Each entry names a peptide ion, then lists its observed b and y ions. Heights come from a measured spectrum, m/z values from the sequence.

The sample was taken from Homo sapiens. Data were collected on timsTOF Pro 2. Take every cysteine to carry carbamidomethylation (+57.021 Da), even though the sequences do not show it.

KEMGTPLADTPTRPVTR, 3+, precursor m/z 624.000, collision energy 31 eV
{389.185, 54} b3; {413.748, 36} y7 2+; {464.272, 60} y8 2+; {472.288, 51} y4; {521.786, 63} y9 2+; {547.254, 20} b5; {571.282, 7} b11 2+; {662.373, 100} y12 2+
{741.407, 26} y14 2+; {757.391, 31} b7; {806.927, 59} y15 2+; {871.449, 42} y16 2+; {943.455, 42} b9

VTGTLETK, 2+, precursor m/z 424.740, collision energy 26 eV
{201.123, 3} b2; {248.160, 8} y2; {359.193, 6} b4; {377.203, 8} y3; {472.277, 2} b5; {490.287, 9} y4; {591.335, 6} y5; {601.319, 2} b6
{648.356, 100} y6; {749.404, 85} y7

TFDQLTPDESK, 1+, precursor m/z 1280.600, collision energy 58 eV
{363.187, 52} y3; {478.214, 53} y4; {575.267, 100} y5; {605.293, 45} b5; {676.315, 24} y6; {706.341, 46} b6; {789.399, 80} y7; {803.393, 12} b7
{917.457, 35} y8; {918.420, 66} b8; {1032.484, 26} y9; {1134.495, 76} b10

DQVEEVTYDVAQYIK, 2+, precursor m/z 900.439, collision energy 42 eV
{244.093, 85} b2; {343.161, 78} b3; {423.260, 15} y3; {472.204, 51} b4; {551.319, 80} y4; {601.246, 100} b5; {622.356, 38} y5; {700.315, 35} b6
{721.424, 41} y6; {801.362, 7} b7; {836.451, 43} y7; {999.515, 94} y8; {1079.453, 17} b9; {1100.562, 62} y9; {1199.631, 62} y10; {1328.673, 62} y11
{1377.617, 7} b12; {1457.716, 17} y12; {1540.680, 16} b13; {1556.784, 42} y13

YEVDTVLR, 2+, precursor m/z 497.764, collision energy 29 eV
{288.203, 12} y2; {293.113, 25} b2; {387.271, 23} y3; {392.182, 18} b3; {488.319, 42} y4; {603.346, 62} y5; {608.256, 10} b5; {702.414, 100} y6
{831.457, 55} y7

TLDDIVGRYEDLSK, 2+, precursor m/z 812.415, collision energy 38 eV
{347.229, 84} y3; {445.193, 100} b4; {558.277, 37} b5; {754.362, 66} y6; {870.468, 47} b8; {967.484, 45} y8; {1033.531, 82} b9; {1066.553, 29} y9
{1179.637, 25} y10; {1277.601, 26} b11; {1294.664, 68} y11; {1409.691, 25} y12

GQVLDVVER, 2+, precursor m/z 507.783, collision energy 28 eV
{285.156, 26} b3; {304.162, 31} y2; {398.240, 22} b4; {403.230, 27} y3; {502.298, 36} y4; {513.267, 15} b5; {612.335, 5} b6; {617.325, 60} y5
{711.404, 23} b7; {730.409, 92} y6; {829.478, 100} y7; {840.446, 9} b8

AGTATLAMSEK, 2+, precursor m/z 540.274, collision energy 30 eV
{276.155, 23} y2; {301.151, 30} b4; {363.187, 27} y3; {402.198, 24} b5; {494.228, 18} y4; {515.282, 12} b6; {565.265, 29} y5; {586.320, 10} b7
{678.349, 44} y6; {717.360, 15} b8; {779.397, 100} y7; {804.392, 13} b9; {850.434, 60} y8; {933.435, 3} b10; {951.482, 15} y9; {1008.503, 3} y10

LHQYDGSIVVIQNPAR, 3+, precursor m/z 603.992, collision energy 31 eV
{251.150, 19} b2; {329.153, 25} b5 2+; {343.209, 41} y3; {379.209, 4} b3; {399.235, 17} y7 2+; {401.180, 16} b7 2+; {457.252, 26} y4; {457.722, 27} b8 2+
{507.256, 63} b9 2+; {542.272, 18} b4; {556.790, 17} b10 2+; {577.338, 16} y11 2+; {585.310, 91} y5; {657.299, 20} b5; {677.362, 7} b12 2+; {698.394, 87} y6
{714.321, 13} b6; {734.383, 8} b13 2+; {780.412, 19} y14 2+; {797.463, 100} y7; {801.353, 61} b7; {848.942, 15} y15 2+; {896.531, 37} y8; {914.437, 79} b8
{1009.615, 14} y9; {1013.505, 35} b9; {1112.573, 16} b10; {1225.658, 12} b11

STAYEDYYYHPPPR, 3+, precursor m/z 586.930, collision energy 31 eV
{260.124, 7} b3; {272.172, 12} y2; {302.172, 12} y5 2+; {369.224, 21} y3; {423.187, 7} b4; {465.235, 8} y7 2+; {466.277, 100} y4; {546.767, 20} y8 2+
{603.336, 39} y5; {604.280, 40} y9 2+; {668.801, 46} y10 2+; {744.309, 1} b12 2+; {750.333, 56} y11 2+; {766.399, 22} y6; {785.852, 32} y12 2+; {830.320, 5} b7
{929.463, 14} y7; {993.384, 2} b8; {1092.526, 5} y8; {1156.447, 4} b9; {1207.553, 8} y9; {1336.596, 4} y10; {1499.659, 8} y11

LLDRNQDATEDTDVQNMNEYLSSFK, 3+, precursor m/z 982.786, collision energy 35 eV
{381.213, 50} y3; {468.245, 43} y4; {636.297, 64} b11 2+; {680.814, 68} y11 2+; {686.821, 10} b12 2+; {730.348, 98} y12 2+; {740.405, 43} b6; {744.334, 77} b13 2+
{744.393, 44} y6; {793.868, 100} b14 2+; {838.385, 49} y14 2+; {857.898, 96} b15 2+; {914.919, 59} b16 2+; {980.439, 40} b17 2+; {987.478, 95} y8; {1118.519, 24} y9
{1232.562, 21} y10; {1240.056, 45} b21 2+; {1360.620, 41} y11; {1459.689, 35} y12; {1586.729, 33} b14

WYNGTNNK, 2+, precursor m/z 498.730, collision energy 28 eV
{261.156, 14} y2; {350.150, 21} b2; {375.199, 28} y3; {464.193, 16} b3; {476.246, 30} y4; {533.268, 37} y5; {647.311, 100} y6; {810.374, 67} y7
{850.348, 20} b7

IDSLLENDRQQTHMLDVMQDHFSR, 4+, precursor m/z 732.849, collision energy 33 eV
{229.118, 47} b2; {316.150, 62} b3; {395.186, 90} y6 2+; {409.219, 78} y3; {429.234, 52} b4; {510.240, 9} y8 2+; {542.318, 57} b5; {546.278, 52} y4
{567.753, 56} y9 2+; {624.296, 39} y10 2+; {661.305, 38} y5; {671.361, 22} b6; {689.816, 63} y11 2+; {707.352, 87} b12 2+; {775.882, 55} b13 2+; {789.364, 55} y6
{808.869, 79} y13 2+; {841.402, 100} b14 2+; {897.944, 41} b15 2+; {900.431, 84} b8; {920.404, 41} y7; {936.928, 45} y15 2+; {1004.991, 76} b17 2+; {1019.473, 42} y8
{1056.532, 18} b9; {1070.512, 41} b18 2+; {1072.492, 47} y17 2+; {1129.513, 40} y18 2+; {1134.500, 28} y9; {1134.541, 14} b19 2+; {1184.591, 47} b10; {1192.054, 64} b20 2+
{1194.034, 42} y19 2+; {1247.584, 34} y10; {1250.576, 22} y20 2+; {1515.683, 9} y12

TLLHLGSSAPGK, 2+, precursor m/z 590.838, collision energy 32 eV
{215.139, 19} b2; {301.187, 45} y3; {328.223, 23} b3; {459.256, 28} y5; {465.282, 100} b4; {546.288, 54} y6; {578.366, 30} b5; {603.310, 54} y7
{635.388, 42} b6; {716.394, 63} y8; {722.420, 34} b7; {809.452, 27} b8; {853.453, 59} y9; {880.489, 95} b9; {966.537, 54} y10; {977.541, 25} b10
{1034.563, 15} b11; {1079.621, 15} y11